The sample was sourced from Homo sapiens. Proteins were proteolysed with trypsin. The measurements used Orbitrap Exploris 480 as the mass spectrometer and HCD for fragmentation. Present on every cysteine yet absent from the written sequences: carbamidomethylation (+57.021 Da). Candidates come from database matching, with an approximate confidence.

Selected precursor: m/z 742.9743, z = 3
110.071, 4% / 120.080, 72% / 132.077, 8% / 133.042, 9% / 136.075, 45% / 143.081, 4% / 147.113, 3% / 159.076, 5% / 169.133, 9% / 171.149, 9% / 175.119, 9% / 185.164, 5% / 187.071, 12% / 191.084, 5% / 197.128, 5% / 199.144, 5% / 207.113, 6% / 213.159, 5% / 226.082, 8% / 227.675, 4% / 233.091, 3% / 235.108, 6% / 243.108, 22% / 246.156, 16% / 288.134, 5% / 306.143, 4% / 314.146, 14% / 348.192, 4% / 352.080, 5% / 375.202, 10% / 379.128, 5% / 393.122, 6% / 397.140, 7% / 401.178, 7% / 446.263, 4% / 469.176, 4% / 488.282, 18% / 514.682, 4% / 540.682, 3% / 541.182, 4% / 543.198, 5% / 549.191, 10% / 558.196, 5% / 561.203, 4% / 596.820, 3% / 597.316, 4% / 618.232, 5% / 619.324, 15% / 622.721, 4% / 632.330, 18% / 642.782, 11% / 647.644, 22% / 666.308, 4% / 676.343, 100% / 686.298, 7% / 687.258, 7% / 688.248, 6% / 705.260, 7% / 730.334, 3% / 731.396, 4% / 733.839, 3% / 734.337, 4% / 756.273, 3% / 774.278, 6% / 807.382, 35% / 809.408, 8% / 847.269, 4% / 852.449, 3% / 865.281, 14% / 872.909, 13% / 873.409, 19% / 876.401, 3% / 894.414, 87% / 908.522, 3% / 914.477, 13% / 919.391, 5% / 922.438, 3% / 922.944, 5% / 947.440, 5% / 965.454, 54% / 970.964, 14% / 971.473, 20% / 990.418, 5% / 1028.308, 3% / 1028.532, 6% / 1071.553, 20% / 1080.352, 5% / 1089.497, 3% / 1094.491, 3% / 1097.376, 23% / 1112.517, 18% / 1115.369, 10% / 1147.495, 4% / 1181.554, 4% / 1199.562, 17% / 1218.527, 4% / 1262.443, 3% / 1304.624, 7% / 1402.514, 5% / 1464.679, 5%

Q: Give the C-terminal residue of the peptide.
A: Arginine (R)

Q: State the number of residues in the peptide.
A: Peptide length = 20 residues.

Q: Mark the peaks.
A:
120.080	Imm-F
133.042	Imm-C(cam)
136.075	Imm-Y
159.076	internal-AS
175.119	y1
207.113	internal-SF-CO
226.082	b2-NH3
235.108	internal-SF
243.108	b2
246.156	y2
288.134	internal-SFA-H2O
306.143	internal-SFA
314.146	b3
375.202	y3
401.178	b4
488.282	y4
543.198	b5-H2O
561.203	b5
618.232	b6
619.324	y5
676.343	y6
687.258	b7-H2O
705.260	b7
807.382	y7
847.269	b8-H2O
865.281	b8
876.401	y8-H2O
894.414	y8
947.440	y9-H2O
965.454	y9
1097.376	b10-H2O
1112.517	y10
1181.554	y11-H2O
1199.562	y11
1262.443	b11
1402.514	b13-H2O

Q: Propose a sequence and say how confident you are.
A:
1) NQASCGSCYSFASMGMLEAR (confidence 99%)

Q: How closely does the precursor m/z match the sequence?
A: The deviation from the calculated m/z of 742.9727 is +2.2 ppm.